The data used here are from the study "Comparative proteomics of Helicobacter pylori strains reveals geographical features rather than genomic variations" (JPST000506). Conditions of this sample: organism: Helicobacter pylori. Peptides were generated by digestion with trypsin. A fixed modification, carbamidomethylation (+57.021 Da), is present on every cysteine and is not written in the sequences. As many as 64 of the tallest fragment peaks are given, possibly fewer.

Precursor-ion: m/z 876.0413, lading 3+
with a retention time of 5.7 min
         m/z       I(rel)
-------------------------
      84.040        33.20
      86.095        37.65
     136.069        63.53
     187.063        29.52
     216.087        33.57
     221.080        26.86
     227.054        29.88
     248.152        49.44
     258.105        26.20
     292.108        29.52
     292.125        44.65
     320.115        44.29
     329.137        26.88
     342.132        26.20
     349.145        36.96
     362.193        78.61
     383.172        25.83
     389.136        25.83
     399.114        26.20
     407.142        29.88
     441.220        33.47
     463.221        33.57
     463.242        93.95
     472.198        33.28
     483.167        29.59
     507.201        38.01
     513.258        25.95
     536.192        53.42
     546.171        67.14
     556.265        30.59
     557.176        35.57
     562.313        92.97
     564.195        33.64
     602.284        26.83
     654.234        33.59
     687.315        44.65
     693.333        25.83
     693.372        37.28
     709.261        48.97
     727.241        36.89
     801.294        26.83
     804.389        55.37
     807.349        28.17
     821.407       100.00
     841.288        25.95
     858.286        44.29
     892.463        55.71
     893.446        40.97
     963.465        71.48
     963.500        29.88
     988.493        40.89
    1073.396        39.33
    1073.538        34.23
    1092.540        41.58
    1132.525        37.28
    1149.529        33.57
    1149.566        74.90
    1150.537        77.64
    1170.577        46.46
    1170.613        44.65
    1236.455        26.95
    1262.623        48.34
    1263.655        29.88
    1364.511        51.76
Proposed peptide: EDDGFYMSAGYQIGEAAQMVTNTK (prob. 0.99)
Chemical formula: C112H168N28O41S2
Monoisotopic mass: 2625.1363 Da
Error: -13.0 ppm
Share of listed intensity explained: 51%
Bond coverage: 16 of 23
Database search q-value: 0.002
Observed mass: 2625.102 Da
Residues whose order the peaks leave open: E1-F5, S8-G10, T23-K24
Assignments: [(86.095, "imm L/I"), (248.152, "y2"), (258.105, "int(GEA)"), (292.125, "int(YQ)"), (362.193, "y3"), (399.114, "b4-H2O"), (463.242, "y4"), (536.192, "a5"), (546.171, "b5-H2O"), (562.313, "y5"), (564.195, "b5"), (687.315, "y13-NH3++"), (693.372, "y6"), (709.261, "b6-H2O"), (727.241, "b6"), (804.389, "y7-NH3"), (821.407, "y7"), (858.286, "b7"), (892.463, "y8"), (963.500, "y9"), (1073.396, "b10"), (1092.540, "y10"), (1132.525, "y11-NH3"), (1149.566, "y11"), (1236.455, "b11"), (1262.623, "y12"), (1364.511, "b12")]